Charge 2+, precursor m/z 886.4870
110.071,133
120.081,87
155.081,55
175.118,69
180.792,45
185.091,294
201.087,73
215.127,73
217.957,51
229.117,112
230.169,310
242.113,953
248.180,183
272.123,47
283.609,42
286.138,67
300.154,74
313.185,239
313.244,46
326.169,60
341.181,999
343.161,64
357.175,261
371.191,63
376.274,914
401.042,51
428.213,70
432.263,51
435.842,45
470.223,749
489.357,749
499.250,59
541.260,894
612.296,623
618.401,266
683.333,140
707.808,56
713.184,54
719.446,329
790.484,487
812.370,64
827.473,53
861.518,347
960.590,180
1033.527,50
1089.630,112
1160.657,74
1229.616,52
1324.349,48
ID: [Acetyl]-AAGVEAAAEVAATEIK[TMT6plex], very strong, 99%
Chemical formula: C74[13C]4H131N18[15N]O27
Calculated monoisotopic mass: 1770.9566 Da
Error: +1.6 ppm
Protein match: Heterogeneous nuclear ribonucleoprotein M (HNRNPM, P52272)
Location: 2-17
Assigned peaks:
b2: 185.091
int EA: 201.087
int VE: 229.117
cleaved tag: 230.169
b3: 242.113
int EAA: 272.123
int GVE: 286.138
int VEA: 300.154
a4: 313.185
b4: 341.181
int EAAA: 343.161
int AGVE: 357.175
int VEAA: 371.191
y1: 376.274
b5: 470.223
y2: 489.357
b6: 541.260
b7: 612.296
y3: 618.401
b8: 683.333
y4: 719.446
y5: 790.484
b9: 812.370
y6: 861.518
y7: 960.590
y8: 1089.630
y9: 1160.657

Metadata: Proteolysis: trypsin.